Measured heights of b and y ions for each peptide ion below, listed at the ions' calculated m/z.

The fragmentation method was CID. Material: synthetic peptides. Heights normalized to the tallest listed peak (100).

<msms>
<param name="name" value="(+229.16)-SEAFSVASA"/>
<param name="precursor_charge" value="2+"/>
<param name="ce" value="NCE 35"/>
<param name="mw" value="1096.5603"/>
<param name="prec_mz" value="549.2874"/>
<masses>177.087 248.124 317.202 347.193 434.225 446.245 517.282 581.293 652.330 664.350 751.382 850.451 921.488</masses>
<heights>28 32 4 8 20 8 32 4 4 20 20 92 100</heights>
<annotation>"y2" "y3" "b1" "y4" "y5" "b2" "b3" "y6" "y7" "b4" "b5" "b6" "b7"</annotation>
</msms>

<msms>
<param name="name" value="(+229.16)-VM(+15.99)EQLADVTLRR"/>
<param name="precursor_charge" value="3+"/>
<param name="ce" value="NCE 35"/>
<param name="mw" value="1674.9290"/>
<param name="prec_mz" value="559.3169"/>
<masses>322.714 536.317 545.352 751.416 759.447 1032.523</masses>
<heights>100 12 12 25 12 12</heights>
<annotation>"y5++" "y9++" "y4" "b11++" "y6" "b7"</annotation>
</msms>

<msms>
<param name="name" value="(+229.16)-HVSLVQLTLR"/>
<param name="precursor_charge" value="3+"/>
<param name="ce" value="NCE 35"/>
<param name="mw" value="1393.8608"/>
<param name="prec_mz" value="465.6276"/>
<masses>175.119 233.652 251.671 277.168 288.203 315.700 333.710 365.235 367.229 383.245 389.251 421.777 447.274 502.335 503.816 514.827 553.330 554.340 610.882 630.393 666.414 729.462 765.482 842.546 893.541 929.578</masses>
<heights>10 3 1 14 8 10 34 18 13 56 37 9 100 49 27 2 18 13 8 82 34 14 15 3 2 1</heights>
<annotation>"y1" "b2++" "y4++" "b3++" "y2" "y5++" "b4++" "y6++" "b1" "b5++" "y3" "y7++" "b6++" "y4" "b7++" "y9++" "b3" "b8++" "b9++" "y5" "b4" "y6" "b5" "y7" "b6" "y8"</annotation>
</msms>